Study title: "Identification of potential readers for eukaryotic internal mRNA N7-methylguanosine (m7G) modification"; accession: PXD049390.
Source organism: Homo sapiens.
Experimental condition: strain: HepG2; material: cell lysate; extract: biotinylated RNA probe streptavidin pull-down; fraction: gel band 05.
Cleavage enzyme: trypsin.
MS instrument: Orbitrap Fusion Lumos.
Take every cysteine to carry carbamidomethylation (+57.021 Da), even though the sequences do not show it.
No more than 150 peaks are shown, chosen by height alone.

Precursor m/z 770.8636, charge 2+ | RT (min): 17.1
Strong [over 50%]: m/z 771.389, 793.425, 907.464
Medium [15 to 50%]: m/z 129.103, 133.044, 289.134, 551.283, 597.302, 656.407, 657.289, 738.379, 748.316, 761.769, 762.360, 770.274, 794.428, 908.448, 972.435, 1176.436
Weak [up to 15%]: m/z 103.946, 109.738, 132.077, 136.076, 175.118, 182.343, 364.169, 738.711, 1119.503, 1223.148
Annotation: C(cam) immonium = 133.044 | Y immonium = 136.076 | y1 = 175.118 | int(CK) = 289.134 | y5 = 597.302 | b6 = 748.316 | precursor-NH3^2 = 762.360 | y7 = 793.425 | y7+i = 794.428 | y8 = 907.464
Peptide: [-17.0265]-QAYCKNPVYTTGR
Assignment confidence: probable
Mass error: -0.9 ppm; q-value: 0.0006; Protein's organism: Homo sapiens